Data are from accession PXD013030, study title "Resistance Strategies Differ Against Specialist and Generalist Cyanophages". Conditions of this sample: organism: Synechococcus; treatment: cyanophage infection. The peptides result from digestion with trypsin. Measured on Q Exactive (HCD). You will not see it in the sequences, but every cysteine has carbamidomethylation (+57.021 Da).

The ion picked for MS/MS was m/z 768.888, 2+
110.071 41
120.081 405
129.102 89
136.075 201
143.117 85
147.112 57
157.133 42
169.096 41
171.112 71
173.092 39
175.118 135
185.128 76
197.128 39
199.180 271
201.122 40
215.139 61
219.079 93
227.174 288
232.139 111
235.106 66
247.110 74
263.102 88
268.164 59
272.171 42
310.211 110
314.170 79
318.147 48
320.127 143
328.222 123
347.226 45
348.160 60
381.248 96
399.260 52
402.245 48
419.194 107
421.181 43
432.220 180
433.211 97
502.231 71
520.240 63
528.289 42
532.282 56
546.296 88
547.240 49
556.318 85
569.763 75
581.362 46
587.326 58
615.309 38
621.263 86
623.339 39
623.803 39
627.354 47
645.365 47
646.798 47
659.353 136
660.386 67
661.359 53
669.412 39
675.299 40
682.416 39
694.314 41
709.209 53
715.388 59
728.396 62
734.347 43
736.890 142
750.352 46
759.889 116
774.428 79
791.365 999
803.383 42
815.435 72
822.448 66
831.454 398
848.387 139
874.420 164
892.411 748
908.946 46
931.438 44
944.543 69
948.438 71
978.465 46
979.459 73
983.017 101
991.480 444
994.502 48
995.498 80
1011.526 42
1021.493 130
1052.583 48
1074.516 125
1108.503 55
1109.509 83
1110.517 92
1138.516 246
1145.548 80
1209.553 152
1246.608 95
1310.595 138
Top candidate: LLTAM[Oxidation]VTPFDAEGR (near certain, 99%)
Formula: C67H109N17O22S | Share of listed intensity explained: 62% | Backbone bonds with an ion: 11 of 13 | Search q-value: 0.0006 | Neutral mass: 1535.761 Da | Residues whose order the peaks leave open: A11-E12
Fragment ions: y7 at 791.365, y8 at 892.411, y9 at 991.480, imm(F) at 120.081, b2 at 227.174, a2 at 199.180, y10 at 1138.516, y4 at 432.220, y11 at 1209.553, int(TAM[Oxidation]) at 320.127, parent-CH4SO++ at 736.890, y12 at 1310.595, y1 at 175.118, y10-CH4SO at 1074.516, b3 at 328.222, parent-H2O++ at 759.889, y2 at 232.139, b3-H2O at 310.211, int(TAM[Oxidation]V) at 419.194, int(LTAM[Oxidation]) at 433.211, b4-H2O at 381.248, y12-CH4SO at 1246.608, int(AM[Oxidation]) at 219.079, b5 at 546.296, int(FD) at 263.102, y11-CH4SO at 1145.548, y10++ at 569.763, int(M[Oxidation]V) at 247.110, int(FD-CO) at 235.106, b7-H2O at 728.396, int(LT) at 215.139, int(M[Oxidation]VT) at 348.160, b4 at 399.260, y5 at 547.240, int(AM[Oxidation]V) at 318.147, b6-H2O at 627.354, b6 at 645.365, y12-H2O++ at 646.798, b6-CH4SO at 581.362, b5-H2O at 528.289, y6 at 694.314, int(VT) at 201.122, int(TA) at 173.092, int(LT-H2O) at 197.128, b7-CH4SO at 682.416